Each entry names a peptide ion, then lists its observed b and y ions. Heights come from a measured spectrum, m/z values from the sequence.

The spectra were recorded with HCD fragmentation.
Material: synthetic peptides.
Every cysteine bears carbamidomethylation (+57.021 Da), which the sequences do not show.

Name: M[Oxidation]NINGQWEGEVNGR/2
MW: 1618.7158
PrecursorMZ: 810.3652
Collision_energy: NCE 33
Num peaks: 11
175.119 92 y1
232.140 100 y2
262.086 88 b2
346.183 26 y3
375.170 44 b3
445.252 13 y4
631.316 47 y6
760.358 50 y7
946.438 69 y8
1074.496 18 y9
1131.518 39 y10

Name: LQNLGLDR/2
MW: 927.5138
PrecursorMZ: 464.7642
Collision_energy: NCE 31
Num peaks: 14
175.119 69 y1
242.150 44 b2
287.171 2 y5^2
290.146 5 y2
356.193 11 b3
403.230 9 y3
408.222 6 y7^2
460.251 41 y4
469.277 1 b4
526.298 2 b5
573.336 15 y5
687.378 100 y6
754.409 2 b7
815.437 28 y7

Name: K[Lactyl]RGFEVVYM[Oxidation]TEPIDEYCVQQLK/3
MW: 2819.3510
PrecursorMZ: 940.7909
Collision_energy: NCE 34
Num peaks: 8
147.113 56 y1
260.197 46 y2
388.255 61 y3
516.314 100 y4
615.382 84 y5
763.371 30 b12^2
1198.593 61 b9
1295.630 42 y10

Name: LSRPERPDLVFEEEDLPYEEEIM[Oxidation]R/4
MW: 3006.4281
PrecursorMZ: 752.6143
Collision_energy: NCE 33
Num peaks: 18
175.119 10 y1
201.123 4 b2
322.154 2 y2
357.224 2 b3
476.254 7 b8^2
541.745 19 y8^2
582.330 6 b10^2
655.864 3 b11^2
693.324 7 y5
720.386 12 b12^2
784.907 13 b13^2
822.366 10 y6
849.428 5 b14^2
906.942 100 b15^2
963.484 19 b16^2
985.430 10 y7
1082.482 18 y8
1343.648 2 b22^2

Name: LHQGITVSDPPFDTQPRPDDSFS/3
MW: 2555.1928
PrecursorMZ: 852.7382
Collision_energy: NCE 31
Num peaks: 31
106.050 15 y1
251.150 42 b2
253.118 16 y2
340.150 8 y3
375.219 6 b7^2
379.209 22 b3
412.183 1 y7^2
436.230 14 b4
460.709 8 y8^2
476.248 12 b9^2
549.314 45 b5
573.301 2 b11^2
650.362 19 b6
706.310 2 y12^2
749.430 13 b7
754.836 6 y13^2
803.363 100 y14^2
904.392 7 y16^2
920.411 97 y8
951.489 75 b9
953.926 2 y17^2
1048.469 7 y9
1048.542 7 b10
1149.517 4 y10
1152.548 15 b21^2
1264.544 9 y11
1292.663 1 b12
1411.612 2 y12
1605.718 5 y14
1636.797 1 b15
1720.745 2 y15

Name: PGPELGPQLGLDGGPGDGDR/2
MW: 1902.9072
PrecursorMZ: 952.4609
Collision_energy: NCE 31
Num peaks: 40
155.081 32 b2
175.119 47 y1
252.134 4 b3
290.146 3 y2
347.167 81 y3
381.177 73 b4
462.194 4 y4
494.261 56 b5
519.216 1 y5
551.282 19 b6
616.269 13 y6
673.290 12 y7
677.323 11 y14^2
705.834 2 y15^2
730.311 100 y8
762.376 6 y16^2
776.394 12 b8
826.897 1 y17^2
845.338 22 y9
875.424 26 y18^2
889.478 24 b9
903.935 10 y19^2
946.499 7 b10
958.422 11 y10
1015.444 51 y11
1059.583 5 b11
1128.528 24 y12
1174.610 18 b12
1231.632 2 b13
1256.587 3 y13
1353.639 49 y14
1410.661 74 y15
1442.727 1 b16
1523.745 14 y16
1557.754 6 b17
1614.776 1 b18
1652.787 3 y17
1729.803 1 b19
1749.840 1 y18
1806.862 1 y19

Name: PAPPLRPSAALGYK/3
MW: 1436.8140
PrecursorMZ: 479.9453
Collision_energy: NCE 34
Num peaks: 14
147.113 43 y1
169.097 78 b2
310.176 15 y2
367.198 21 y3
538.317 11 y10^2
551.319 3 y5
586.843 100 y11^2
632.388 24 b6
635.369 72 y12^2
670.888 18 y13^2
806.441 7 y8
962.542 6 y9
1128.652 3 b12
1172.679 17 y11

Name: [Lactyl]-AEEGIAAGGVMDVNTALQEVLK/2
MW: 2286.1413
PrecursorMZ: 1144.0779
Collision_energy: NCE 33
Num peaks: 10
147.113 47 y1
260.197 50 y2
488.308 28 y4
616.366 40 y5
729.451 58 y6
800.488 41 y7
901.535 39 y8
1015.578 100 y9
1114.647 25 y10
1229.674 34 y11

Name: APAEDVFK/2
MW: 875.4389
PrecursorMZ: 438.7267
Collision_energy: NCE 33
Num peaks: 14
147.113 31 y1
169.097 32 b2
240.134 4 b3
294.181 44 y2
319.163 3 y5^2
369.177 2 b4
393.250 19 y3
403.208 79 y7^2
484.204 3 b5
508.277 15 y4
637.319 30 y5
708.356 100 y6
730.341 3 b7
805.409 19 y7

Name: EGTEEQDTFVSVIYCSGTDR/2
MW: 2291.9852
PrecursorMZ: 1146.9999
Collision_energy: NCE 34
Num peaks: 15
175.119 53 y1
288.119 9 b3
290.146 10 y2
417.162 9 b4
448.215 9 y4
535.247 11 y5
695.278 29 y6
858.341 60 y7
971.425 63 y8
1070.494 25 y9
1157.526 100 y10
1256.594 51 y11
1403.662 25 y12
1504.710 17 y13
1619.737 16 y14

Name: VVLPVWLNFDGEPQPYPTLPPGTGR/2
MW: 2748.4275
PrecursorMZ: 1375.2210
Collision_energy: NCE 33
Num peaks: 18
175.119 7 y1
199.144 7 b2
232.140 2 y2
312.228 4 b3
390.210 4 y4
409.281 4 b4
487.262 8 y5
584.315 100 y6
694.429 7 b6
697.399 7 y7
807.513 4 b7
895.500 30 y9
1155.616 28 y11
1380.727 44 y13
1566.791 13 y15
1681.818 4 y16
1828.886 4 y17
1942.929 4 y18

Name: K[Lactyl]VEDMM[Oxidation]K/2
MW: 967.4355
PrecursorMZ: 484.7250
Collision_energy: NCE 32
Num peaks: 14
147.113 23 y1
294.148 17 y2
300.192 41 b2
338.155 1 b5^2
384.667 1 y6^2
411.672 1 b6^2
425.189 25 y3
429.234 10 b3
540.216 20 y4
544.261 15 b4
669.258 100 y5
675.302 6 b5
768.327 36 y6
822.337 1 b6

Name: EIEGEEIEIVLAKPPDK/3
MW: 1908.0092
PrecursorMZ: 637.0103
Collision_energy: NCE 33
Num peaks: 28
147.113 4 y1
243.134 28 b2
262.140 5 y2
328.192 1 y6^2
359.193 8 y3
372.177 11 b3
384.734 5 y7^2
429.198 5 b4
434.269 5 y8^2
456.245 100 y4
490.811 4 y9^2
555.332 6 y10^2
558.241 13 b5
584.340 22 y5
611.874 5 y11^2
655.377 32 y6
676.395 4 y12^2
687.283 9 b6
740.917 1 y13^2
768.461 48 y7
800.367 6 b7
833.949 4 y15^2
867.530 38 y8
929.410 4 b8
980.614 18 y9
1109.656 22 y10
1222.741 4 y11
1351.783 2 y12

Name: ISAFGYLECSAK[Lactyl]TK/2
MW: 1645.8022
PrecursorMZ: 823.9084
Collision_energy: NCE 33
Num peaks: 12
147.113 33 y1
201.123 71 b2
248.160 55 y2
272.160 59 b3
419.229 5 b4
448.277 100 y3
476.250 8 b5
504.755 8 y8^2
519.314 55 y4
606.346 62 y5
639.314 9 b6
1228.588 80 y10